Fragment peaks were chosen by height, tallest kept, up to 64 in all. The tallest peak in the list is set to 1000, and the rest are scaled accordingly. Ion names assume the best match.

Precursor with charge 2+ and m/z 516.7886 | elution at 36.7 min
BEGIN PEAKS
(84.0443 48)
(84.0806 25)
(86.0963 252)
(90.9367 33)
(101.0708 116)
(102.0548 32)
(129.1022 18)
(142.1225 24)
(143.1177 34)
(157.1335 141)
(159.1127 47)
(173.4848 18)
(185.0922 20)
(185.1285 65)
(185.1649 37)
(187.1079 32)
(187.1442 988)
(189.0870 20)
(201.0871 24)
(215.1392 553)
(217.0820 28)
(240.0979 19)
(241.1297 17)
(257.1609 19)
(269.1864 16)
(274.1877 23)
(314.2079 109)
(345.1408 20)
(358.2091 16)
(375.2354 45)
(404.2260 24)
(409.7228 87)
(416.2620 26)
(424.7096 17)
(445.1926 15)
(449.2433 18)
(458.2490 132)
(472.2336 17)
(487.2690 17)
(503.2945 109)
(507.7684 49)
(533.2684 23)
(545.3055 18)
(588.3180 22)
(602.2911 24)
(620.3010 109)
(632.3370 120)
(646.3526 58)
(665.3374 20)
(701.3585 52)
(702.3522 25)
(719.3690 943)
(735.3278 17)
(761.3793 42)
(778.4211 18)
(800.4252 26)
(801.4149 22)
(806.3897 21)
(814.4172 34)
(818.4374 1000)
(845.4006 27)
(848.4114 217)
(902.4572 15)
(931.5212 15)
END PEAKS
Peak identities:
y2 274.1877
y3 375.2354
y4 503.2945
y5 632.3370
y6 719.3690
y7 818.4374
y7²⁺ 409.7228
y8 931.5212
b2 215.1392
b3 314.2079
b8²⁺ 458.2490
y2-NH3 257.1609
y3-NH3 358.2091
y6-H2O 701.3585
y7-H2O 800.4252
y7-NH3 801.4149
b8-H2O²⁺ 449.2433
a2 187.1442
internal-VS-CO 159.1127
internal-VS 187.1079
internal-SE-CO 189.0870
internal-SE 217.0820
internal-SEQ 345.1408
imm. E-H2O 84.0443
imm. L/I 86.0963
imm. Q 101.0708
imm. E 102.0548
Candidate sequences:
#1 TLVSEQTRV | 99%
Formula: C43H77N13O16
Theoretical neutral mass: 1031.5611 Da
Share of listed intensity explained: 78%
From protein: Large ribosomal subunit protein uL15 (RPL27A, P46776)
Residues: 80-88
Neutral mass: 1031.563 Da
Residues the ladder does not order: none

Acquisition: The sample is from Homo sapiens. HLA-I complexes from SK-N-MC/HLA-A*02:01 cells were immunoprecipitated (bb7.2 then w6/32) and acid-eluted. Peptides were fractionated on monolithic C18 RP-HPLC into pools, then analysed label-free on an Orbitrap Fusion. Experimental condition: run type: fraction series; strain: SK-N-MC expressing HLA-A*02:01; material: cells; health: Ewing sarcoma; treatment: interferon gamma; dose: 100 IU/mL; time: 24 h; extract: HLA class I peptides (bb7.2 immunoprecipitation); fraction: 3. The workflow contained no protease digestion step. The instrument in this experiment was Orbitrap Fusion; ions were fragmented by HCD.